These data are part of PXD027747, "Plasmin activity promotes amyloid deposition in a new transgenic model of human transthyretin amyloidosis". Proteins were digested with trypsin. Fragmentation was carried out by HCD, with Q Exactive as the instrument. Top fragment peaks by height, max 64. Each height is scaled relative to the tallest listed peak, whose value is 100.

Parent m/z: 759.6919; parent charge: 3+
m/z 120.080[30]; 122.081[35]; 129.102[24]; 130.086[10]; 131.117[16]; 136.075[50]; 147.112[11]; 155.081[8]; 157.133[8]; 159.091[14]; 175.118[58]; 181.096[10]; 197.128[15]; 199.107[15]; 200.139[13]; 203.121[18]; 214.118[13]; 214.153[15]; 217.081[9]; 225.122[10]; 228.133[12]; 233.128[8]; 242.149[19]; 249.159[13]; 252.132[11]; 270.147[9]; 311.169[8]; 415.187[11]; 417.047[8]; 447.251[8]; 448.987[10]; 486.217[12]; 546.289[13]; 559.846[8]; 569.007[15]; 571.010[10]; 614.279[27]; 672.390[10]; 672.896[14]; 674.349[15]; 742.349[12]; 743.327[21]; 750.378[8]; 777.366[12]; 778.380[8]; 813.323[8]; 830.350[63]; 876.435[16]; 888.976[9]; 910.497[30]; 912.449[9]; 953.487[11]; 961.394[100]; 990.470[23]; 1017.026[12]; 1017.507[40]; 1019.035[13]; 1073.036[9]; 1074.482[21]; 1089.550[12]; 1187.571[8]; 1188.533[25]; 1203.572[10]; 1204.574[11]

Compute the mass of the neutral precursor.
First m/z − 1.00728, then × 3: 2276.054 Da.

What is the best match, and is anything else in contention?
YPTALQCVNVNIMSEQACHR - 0.98

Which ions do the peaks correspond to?
175.118	y_1
415.187	y_3
486.217	y_4
614.279	y_5
743.327	y_6
830.350	y_7
961.394	y_8
1074.482	y_9
1188.533	y_10
546.289	b_5
674.349	b_6
777.366	b_7
876.435	b_8
990.470	b_9
1089.550	b_10
1203.572	b_11
813.323	y_7-NH3
742.349	y_13-NH3²⁺
233.128	a_2
181.096	PT-H2O internal
199.107	PT internal
200.139	NI-CO internal
214.118	VN internal
214.153	LQ-CO internal
217.081	SE internal
228.133	NI internal
242.149	LQ internal
136.075	imm(Y)
1204.574	b_11 13C